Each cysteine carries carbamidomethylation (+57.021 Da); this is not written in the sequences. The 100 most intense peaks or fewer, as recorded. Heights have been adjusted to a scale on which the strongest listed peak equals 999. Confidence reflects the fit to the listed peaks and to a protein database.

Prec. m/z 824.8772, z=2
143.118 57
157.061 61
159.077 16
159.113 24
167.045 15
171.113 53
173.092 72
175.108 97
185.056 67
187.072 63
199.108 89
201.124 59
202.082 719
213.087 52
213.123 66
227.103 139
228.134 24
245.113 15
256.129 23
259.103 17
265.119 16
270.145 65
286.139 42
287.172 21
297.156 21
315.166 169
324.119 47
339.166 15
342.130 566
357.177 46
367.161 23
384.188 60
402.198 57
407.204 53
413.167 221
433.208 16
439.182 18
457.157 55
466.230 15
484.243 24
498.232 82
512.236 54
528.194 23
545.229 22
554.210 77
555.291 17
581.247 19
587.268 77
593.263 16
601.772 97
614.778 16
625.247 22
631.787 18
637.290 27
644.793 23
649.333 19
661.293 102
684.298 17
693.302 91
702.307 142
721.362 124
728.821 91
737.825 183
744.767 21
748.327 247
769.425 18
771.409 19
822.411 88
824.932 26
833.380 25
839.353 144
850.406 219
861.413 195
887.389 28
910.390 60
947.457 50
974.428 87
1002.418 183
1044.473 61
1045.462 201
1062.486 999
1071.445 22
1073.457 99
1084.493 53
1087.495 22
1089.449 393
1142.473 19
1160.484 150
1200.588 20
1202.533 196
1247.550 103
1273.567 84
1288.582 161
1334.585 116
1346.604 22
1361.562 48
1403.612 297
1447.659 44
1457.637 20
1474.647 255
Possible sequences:
1. SNLSYREPDPEDAVG [99%]
Modified residues: none
Precursor error: +1.3 ppm
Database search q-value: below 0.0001
From protein: Lymphocyte-specific protein 1 (Lsp1, P19973)
Position in protein: 136-150
Organism: Mus musculus
Measured neutral mass: 1647.740 Da
Residues the ladder does not order: S1-N2, P10-E11, V14-G15
Peaks accounted for: 143.118 = internal AV-CO | 159.077 = internal DA-CO | 171.113 = internal AV | 175.108 = y2 | 185.056 = b2-NH3 | 187.072 = internal DA | 199.108 = internal EP-CO | 201.124 = internal LS | 202.082 = b2 | 213.087 = internal PD | 227.103 = internal EP | 228.134 = y3-H2O | 286.139 = internal DAV | 287.172 = a3 | 297.156 = b3-H2O | 315.166 = b3 | 324.119 = internal EPD-H2O | 342.130 = internal EPD | 384.188 = b4-H2O | 402.198 = b4 | 407.204 = internal SYR | 413.167 = internal PEDA | 439.182 = internal EPDP | 457.157 = internal DPED | 498.232 = internal REPD | 512.236 = internal PEDAV | 554.210 = internal PDPED | 587.268 = y6 | 625.247 = internal PDPEDA | 644.793 = b11^2+ | 693.302 = b12-H2O^2+ | 721.362 = b6 | 728.821 = b13-H2O^2+ | 737.825 = b13^2+ | 822.411 = a7 | 833.380 = b7-NH3 | 850.406 = b7 | 947.457 = b8 | 1044.473 = b9-H2O | 1045.462 = b9-NH3 | 1062.486 = b9 | 1084.493 = y10 | 1247.550 = y11 | 1288.582 = b11 | 1334.585 = y12 | 1403.612 = b12 | 1447.659 = y13 | 1474.647 = b13

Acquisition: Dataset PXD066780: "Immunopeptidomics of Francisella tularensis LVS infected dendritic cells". The peptides under study were measured in the absence of a protease digestion step. Recorded on Q Exactive.